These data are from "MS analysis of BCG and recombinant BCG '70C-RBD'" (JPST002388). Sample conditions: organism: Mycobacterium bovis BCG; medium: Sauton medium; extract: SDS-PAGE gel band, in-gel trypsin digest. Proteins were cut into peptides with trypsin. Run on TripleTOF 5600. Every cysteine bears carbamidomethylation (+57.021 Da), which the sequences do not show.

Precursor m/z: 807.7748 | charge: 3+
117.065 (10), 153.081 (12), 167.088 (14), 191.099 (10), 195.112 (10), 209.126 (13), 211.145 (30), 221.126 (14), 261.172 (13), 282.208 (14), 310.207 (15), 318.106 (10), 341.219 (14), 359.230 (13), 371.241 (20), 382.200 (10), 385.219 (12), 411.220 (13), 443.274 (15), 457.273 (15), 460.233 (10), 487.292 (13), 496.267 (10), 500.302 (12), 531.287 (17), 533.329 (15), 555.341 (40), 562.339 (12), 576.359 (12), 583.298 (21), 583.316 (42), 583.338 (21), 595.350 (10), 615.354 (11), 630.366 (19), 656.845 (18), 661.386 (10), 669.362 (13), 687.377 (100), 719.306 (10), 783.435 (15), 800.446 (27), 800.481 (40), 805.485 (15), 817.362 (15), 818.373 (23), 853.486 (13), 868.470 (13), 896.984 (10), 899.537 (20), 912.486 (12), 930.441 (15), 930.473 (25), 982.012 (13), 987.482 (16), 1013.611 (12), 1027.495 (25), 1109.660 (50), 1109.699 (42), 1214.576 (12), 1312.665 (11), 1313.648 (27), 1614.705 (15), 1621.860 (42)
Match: EVGADM(ox)VVIGPEVPLVLGVADAVR
P(correct): 90%
Chemical formula: C107H181N27O34S | Intensity explained: 36% | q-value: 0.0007 | Neutral mass: 2420.303 Da
Labelled peaks: 341.219 -> internal-LGVA, 531.287 -> y5, 555.341 -> y11^2, 630.366 -> y6, 669.362 -> y7-H2O, 687.377 -> y7, 783.435 -> y8-NH3, 800.446 -> y8, 817.362 -> b8, 899.537 -> y9, 912.486 -> b9-H2O, 930.473 -> b9, 987.482 -> b10, 1109.660 -> y11, 1312.665 -> b13, 1621.860 -> b16